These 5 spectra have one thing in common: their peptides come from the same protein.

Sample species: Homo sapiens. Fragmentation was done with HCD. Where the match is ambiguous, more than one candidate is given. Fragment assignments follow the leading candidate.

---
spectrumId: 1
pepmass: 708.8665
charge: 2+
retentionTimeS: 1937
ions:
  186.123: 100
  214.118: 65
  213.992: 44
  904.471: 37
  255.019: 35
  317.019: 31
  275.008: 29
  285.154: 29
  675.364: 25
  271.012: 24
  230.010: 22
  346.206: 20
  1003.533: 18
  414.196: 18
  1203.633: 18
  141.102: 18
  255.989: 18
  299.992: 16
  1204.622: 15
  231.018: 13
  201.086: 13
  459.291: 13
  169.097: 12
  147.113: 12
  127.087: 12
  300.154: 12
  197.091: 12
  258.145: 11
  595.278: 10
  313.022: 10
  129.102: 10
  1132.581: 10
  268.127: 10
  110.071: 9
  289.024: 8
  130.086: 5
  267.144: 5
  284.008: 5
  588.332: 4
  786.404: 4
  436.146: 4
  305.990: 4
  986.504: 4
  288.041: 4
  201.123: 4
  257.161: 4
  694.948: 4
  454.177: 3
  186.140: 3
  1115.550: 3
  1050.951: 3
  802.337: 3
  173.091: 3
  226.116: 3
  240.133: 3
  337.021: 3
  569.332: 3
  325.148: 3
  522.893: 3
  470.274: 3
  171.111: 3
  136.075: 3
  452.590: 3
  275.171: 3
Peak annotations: 147.113 (y1), 275.171 (y2), 346.206 (y3), 459.291 (y4), 588.332 (y5), 675.364 (y6), 904.471 (y8), 1003.533 (y9), 1132.581 (y10), 214.118 (b2), 285.154 (b3), 414.196 (b4), 129.102 (y1-H2O), 130.086 (y1-NH3), 258.145 (y2-NH3), 786.404 (y7-NH3), 986.504 (y9-NH3), 1115.550 (y10-NH3), 197.091 (b2-NH3), 267.144 (b3-H2O), 268.127 (b3-NH3), 186.123 (a2), 257.161 (a3), 171.111 (int(VA)), 173.091 (int(AE-CO)), 201.086 (int(AE)), 201.123 (int(VT)), 300.154 (int(VAE))
First choice: NVAEVTQSEIAQK
Estimated confidence: 99%

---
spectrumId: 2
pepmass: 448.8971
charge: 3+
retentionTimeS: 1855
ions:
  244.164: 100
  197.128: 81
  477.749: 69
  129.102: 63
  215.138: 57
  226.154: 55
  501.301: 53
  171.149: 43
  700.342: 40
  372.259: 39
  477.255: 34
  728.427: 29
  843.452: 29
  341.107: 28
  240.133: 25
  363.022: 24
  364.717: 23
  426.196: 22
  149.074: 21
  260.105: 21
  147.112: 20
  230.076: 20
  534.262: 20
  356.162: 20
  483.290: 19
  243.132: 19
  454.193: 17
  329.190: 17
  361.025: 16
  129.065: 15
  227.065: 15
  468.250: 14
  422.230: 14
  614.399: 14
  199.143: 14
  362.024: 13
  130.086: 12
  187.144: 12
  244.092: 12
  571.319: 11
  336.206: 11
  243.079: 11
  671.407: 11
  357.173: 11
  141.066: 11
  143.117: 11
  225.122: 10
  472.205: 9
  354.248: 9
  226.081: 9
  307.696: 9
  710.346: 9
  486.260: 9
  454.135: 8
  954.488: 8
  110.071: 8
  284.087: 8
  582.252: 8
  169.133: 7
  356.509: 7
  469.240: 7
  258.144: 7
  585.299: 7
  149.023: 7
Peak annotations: 147.112 (y1), 244.164 (y2), 372.259 (y3), 501.301 (y4), 307.696 (y5++), 671.407 (y6), 336.206 (y6++), 728.427 (y7), 364.717 (y7++), 843.452 (y8), 422.230 (y8++), 486.260 (y9++), 243.132 (b2), 129.102 (y1-H2O), 130.086 (y1-NH3), 226.154 (y2-H2O), 354.248 (y3-H2O), 483.290 (y4-H2O), 954.488 (y9-NH3), 477.255 (y9-H2O++), 477.749 (y9-NH3++), 225.122 (b2-H2O), 356.162 (b3-H2O), 215.138 (a2), 230.076 (int(DGG)), 240.133 (int(EK-H2O)), 244.092 (int(QD)), 258.144 (int(EK)), 260.105 (int(MQ)), 357.173 (int(GGLE))
First choice: ELMQDGGLEKPK
Estimated confidence: 99%

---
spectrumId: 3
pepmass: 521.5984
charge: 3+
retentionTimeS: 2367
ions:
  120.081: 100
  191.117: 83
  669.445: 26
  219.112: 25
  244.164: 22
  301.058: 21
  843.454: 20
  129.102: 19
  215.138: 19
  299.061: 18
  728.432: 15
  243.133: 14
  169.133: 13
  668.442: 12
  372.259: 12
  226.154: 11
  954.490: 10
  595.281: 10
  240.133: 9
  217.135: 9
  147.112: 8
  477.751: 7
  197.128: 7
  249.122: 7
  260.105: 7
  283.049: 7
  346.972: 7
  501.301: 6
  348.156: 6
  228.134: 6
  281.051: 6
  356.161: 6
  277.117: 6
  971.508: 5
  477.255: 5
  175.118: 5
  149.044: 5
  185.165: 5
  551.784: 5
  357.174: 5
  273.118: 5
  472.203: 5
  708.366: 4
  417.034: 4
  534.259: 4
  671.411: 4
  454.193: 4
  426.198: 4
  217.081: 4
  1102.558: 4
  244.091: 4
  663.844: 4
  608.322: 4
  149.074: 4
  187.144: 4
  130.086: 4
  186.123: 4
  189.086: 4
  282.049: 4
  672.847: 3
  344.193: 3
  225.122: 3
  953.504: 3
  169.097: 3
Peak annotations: 147.112 (y1), 244.164 (y2), 372.259 (y3), 501.301 (y4), 671.411 (y6), 728.432 (y7), 843.454 (y8), 971.508 (y9), 1102.558 (y10), 551.784 (y10++), 608.322 (y11++), 672.847 (y12++), 219.112 (b2), 348.156 (b3), 129.102 (y1-H2O), 130.086 (y1-NH3), 226.154 (y2-H2O), 953.504 (y9-H2O), 954.490 (y9-NH3), 477.255 (y9-H2O++), 477.751 (y9-NH3++), 663.844 (y12-H2O++), 191.117 (a2), 215.138 (int(EL-CO)), 225.122 (int(EL-H2O)), 228.134 (int(GGL)), 243.133 (int(EL)), 244.091 (int(QD)), 249.122 (int(FE-CO)), 260.105 (int(MQ)), 277.117 (int(FE)), 357.174 (int(GGLE)), 120.081 (immonium F)
First choice: AFELMQDGGLEKPK
Estimated confidence: 99%

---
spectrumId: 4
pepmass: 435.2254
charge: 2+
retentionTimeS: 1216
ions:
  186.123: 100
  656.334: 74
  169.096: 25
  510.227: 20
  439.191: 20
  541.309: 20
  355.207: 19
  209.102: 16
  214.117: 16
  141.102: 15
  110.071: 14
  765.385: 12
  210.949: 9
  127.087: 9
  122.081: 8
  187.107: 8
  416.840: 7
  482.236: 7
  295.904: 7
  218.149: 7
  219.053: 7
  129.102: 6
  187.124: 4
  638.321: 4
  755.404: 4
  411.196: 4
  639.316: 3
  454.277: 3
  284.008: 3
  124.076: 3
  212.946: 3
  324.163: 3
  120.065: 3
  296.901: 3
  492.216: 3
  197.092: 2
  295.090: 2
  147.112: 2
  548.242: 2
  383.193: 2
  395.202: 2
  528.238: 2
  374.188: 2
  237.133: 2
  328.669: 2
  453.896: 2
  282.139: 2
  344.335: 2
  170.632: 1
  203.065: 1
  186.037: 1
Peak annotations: 147.112 (y1), 218.149 (y2), 355.207 (y3), 454.277 (y4), 541.309 (y5), 656.334 (y6), 328.669 (y6++), 755.404 (y7), 214.117 (b2), 129.102 (y1-H2O), 638.321 (y6-H2O), 639.316 (y6-NH3), 197.092 (b2-NH3), 186.123 (a2), 169.096 (int(SV-H2O)), 187.107 (int(SV)), 203.065 (int(DS)), 209.102 (int(HA)), 237.133 (int(VH)), 324.163 (int(SVH)), 395.202 (int(SVHA)), 439.191 (int(DSVH)), 110.071 (immonium H)
First choice: NVDSVHAK
Estimated confidence: 99%

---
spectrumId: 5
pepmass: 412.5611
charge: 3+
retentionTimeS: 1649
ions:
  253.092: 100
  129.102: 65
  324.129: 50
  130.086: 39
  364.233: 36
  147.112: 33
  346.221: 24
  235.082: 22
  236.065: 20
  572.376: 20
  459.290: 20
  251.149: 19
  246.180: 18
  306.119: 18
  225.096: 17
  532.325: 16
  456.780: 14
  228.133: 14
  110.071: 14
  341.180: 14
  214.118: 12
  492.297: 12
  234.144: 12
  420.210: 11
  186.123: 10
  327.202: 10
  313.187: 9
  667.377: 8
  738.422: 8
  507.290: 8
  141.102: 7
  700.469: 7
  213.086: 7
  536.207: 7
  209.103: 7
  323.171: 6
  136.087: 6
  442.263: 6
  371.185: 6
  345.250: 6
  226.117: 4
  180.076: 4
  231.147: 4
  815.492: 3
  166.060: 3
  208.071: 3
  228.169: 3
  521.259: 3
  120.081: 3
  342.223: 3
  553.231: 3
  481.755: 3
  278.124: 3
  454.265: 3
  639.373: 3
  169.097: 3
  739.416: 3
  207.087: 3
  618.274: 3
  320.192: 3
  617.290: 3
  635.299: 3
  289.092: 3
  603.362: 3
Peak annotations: 147.112 (y1), 246.180 (y2), 345.250 (y3), 459.290 (y4), 572.376 (y5), 700.469 (y6), 815.492 (y7), 456.780 (y8++), 492.297 (y9++), 253.092 (b2), 324.129 (b3), 536.207 (b5), 129.102 (y1-H2O), 130.086 (y1-NH3), 228.169 (y2-H2O), 442.263 (y4-NH3), 342.223 (y6-NH3++), 235.082 (b2-H2O), 306.119 (b3-H2O), 225.096 (a2), 141.102 (int(AP-CO)), 169.097 (int(AP)), 186.123 (int(NV-CO)), 209.103 (int(HA)), 213.086 (int(PD)), 214.118 (int(NV)), 228.133 (int(LN)), 313.187 (int(NVV)), 327.202 (int(LNV)), 341.180 (int(PDK)), 454.265 (int(PDKL)), 667.377 (int(PDKLNV)), 110.071 (immonium H)
First choice: DHAPDKLNVVK
Estimated confidence: 99%

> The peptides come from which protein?
Alpha-parvin (PARVA, Q9NVD7).

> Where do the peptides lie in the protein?
NVAEVTQSEIAQK (142-154), NVDSVHAK (178-185), DHAPDKLNVVK (255-265), AFELMQDGGLEKPK (330-343), ELMQDGGLEKPK (332-343).

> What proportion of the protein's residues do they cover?
Residues covered: 46; residues in the protein: 372; coverage: 12%.